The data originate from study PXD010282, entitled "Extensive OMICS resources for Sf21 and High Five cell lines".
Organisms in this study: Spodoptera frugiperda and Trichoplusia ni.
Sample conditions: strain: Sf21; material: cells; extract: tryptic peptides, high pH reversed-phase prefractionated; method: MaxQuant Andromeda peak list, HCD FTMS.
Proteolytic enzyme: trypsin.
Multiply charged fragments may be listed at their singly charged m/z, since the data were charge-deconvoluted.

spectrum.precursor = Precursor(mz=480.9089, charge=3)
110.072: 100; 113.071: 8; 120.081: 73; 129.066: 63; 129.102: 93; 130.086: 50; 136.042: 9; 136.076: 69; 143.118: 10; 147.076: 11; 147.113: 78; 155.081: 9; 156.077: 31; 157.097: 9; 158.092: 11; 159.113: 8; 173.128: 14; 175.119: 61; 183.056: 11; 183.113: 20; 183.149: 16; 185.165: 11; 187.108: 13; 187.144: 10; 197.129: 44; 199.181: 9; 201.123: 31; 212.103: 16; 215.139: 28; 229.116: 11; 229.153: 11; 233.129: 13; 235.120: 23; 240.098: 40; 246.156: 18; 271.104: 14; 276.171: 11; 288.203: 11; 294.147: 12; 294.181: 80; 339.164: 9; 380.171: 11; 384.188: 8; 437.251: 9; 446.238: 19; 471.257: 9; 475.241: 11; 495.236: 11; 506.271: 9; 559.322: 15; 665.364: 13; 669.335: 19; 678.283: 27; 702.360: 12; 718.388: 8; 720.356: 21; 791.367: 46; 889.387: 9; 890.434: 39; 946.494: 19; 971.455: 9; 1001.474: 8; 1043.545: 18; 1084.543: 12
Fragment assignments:
y1	175.119
y3	475.241
y5	702.360
y7	946.494
y8	1043.545
b2	235.120
b4	495.236
y1-NH3	158.092
b3-H2O	380.171
immonium H	110.072
immonium F	120.081
immonium Y	136.076
Candidate: HPYPPFNIHYR (0.99)
Mods: none
Precursor error: -3.5 ppm
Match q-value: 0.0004
Measured neutral mass: 1439.705 Da
Order taken from the database: H1-P2, P5-F6, N7-I8, H9-Y10